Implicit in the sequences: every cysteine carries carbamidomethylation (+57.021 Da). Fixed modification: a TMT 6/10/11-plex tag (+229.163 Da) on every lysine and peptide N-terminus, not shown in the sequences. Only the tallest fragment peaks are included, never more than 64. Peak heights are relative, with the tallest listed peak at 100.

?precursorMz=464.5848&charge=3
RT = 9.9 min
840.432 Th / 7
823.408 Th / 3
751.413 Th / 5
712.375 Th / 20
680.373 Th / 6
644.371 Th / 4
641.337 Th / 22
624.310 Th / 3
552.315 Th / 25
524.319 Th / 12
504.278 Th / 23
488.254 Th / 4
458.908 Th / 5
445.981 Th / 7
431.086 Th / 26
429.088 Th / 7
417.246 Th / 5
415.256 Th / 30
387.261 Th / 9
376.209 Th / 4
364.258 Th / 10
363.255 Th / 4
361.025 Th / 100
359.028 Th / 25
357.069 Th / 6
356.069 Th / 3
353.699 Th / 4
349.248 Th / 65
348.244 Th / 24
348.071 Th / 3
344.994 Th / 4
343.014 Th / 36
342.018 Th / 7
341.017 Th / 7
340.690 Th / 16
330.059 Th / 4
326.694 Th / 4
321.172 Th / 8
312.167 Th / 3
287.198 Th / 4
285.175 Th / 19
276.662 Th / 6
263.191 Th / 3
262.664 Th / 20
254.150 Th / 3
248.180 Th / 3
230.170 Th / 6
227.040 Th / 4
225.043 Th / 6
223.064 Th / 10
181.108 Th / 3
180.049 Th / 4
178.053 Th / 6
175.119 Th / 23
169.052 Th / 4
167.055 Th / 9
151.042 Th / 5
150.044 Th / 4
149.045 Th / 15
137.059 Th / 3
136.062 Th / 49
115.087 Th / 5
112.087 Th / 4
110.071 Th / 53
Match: GQHQAHSLER
Estimated probability: 99%
Modifications: only the fixed ones | Precursor mass error: +4.1 ppm | Intensity explained: 37% | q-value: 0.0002 | From protein: Myelin proteolipid protein (Plp1, P60202) | Protein positions: 128-137 | Species: Mus musculus | Residues the ladder does not order: L8-E9
Fragment annotation:
immonium H 110.071
immonium R-NH3 112.087
y1+ 175.119
tag ion 230.170
b3++ 276.662
b1+ 287.198
y5-H2O++ 312.167
y5++ 321.172
b4++ 340.690
b5++ 376.209
a2+ 387.261
b2+ 415.256
y3+ 417.246
p-NH3+++ 458.908
b7++ 488.254
y4+ 504.278
a3+ 524.319
b3+ 552.315
y5-NH3+ 624.310
y5+ 641.337
b4+ 680.373
y6+ 712.375
b5+ 751.413
y7-NH3+ 823.408
y7+ 840.432

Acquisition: The sample comes from Mus musculus. Recorded for this sample: strain: C57BL/6N; sex: male and female mixed in TMT set. Proteolysis: trypsin. MS2 spectra: HCD, acquired on Orbitrap Exploris 240.